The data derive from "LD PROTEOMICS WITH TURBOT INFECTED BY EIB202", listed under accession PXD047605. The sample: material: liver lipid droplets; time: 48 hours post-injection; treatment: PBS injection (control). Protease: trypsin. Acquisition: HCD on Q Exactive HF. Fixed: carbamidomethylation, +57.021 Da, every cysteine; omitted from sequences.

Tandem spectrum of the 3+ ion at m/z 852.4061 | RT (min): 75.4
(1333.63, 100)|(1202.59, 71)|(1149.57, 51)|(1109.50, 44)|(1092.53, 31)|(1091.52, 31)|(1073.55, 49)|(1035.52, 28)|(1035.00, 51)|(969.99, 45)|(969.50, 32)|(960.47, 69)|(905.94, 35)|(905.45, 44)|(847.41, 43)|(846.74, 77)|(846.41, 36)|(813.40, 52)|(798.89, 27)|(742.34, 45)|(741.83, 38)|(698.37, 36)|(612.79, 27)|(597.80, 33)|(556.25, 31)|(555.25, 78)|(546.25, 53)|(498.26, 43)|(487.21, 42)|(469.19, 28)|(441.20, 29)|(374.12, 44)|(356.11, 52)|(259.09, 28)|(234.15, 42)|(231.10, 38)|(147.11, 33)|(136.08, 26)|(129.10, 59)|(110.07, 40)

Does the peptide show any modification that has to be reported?
No, nothing to report.

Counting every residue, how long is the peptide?
Peptide length = 21 residues.

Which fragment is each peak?
- 147.11: y1+ +K
- 234.15: y2+ +S
- 498.26: y4+ +TY
- 698.37: y6+ +SI
- 813.40: y7+ +D
- 960.47: y8+ +F
- 1073.55: y9+ +L
- 1202.59: y10+ +E
- 1333.63: y11+ +M
- 905.45: y15++
- 969.50: y16++ +K
- 1035.00: y17++ +M
- 259.09: b2+ +EE
- 374.12: b3+ +D
- 487.21: b4+ +I
- 1109.50: b9+
- 555.25: b9++
- 741.83: b12++ +IME
- 129.10: y1-H2O+
- 356.11: b3-H2O+
- 469.19: b4-H2O+
- 546.25: b9-H2O++
- 231.10: a2+
- 846.41: p-H2O+++
- 846.74: p-NH3+++
- 110.07: imm. H
- 136.08: imm. Y
- 742.34: b12++ 13C

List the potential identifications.
EEDIMKPEHIMELFDSITYSK
Conf.: confident
Alternative assignments: -